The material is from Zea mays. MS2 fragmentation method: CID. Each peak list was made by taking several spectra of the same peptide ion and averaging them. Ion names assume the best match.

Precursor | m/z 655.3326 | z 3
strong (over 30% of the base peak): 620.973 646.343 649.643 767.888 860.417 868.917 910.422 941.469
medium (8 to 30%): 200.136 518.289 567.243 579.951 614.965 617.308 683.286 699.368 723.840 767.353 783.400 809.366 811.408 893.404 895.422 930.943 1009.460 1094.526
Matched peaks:
518.29 y5
646.34 y6
783.40 y7
941.47 y9
699.37 y13^2
767.89 y14^2
811.41 y15^2
868.92 y16^2
617.31 y17^3
567.24 b5
809.37 b7
910.42 b8
1094.53 b10
723.84 b13^2
767.35 b14^2
860.42 y16-NH3^2
200.14 a2
649.64 p-NH3^3
Top candidate: NIDSHLETLASHQSIGNK [secure, 99%]
Modified residues: none
Chemical formula: C82H134N26O30
Monoisotopic mass: 1962.9759 Da
Share of listed intensity explained: 77%
Residues whose order the peaks leave open: L6-E7, I15-K18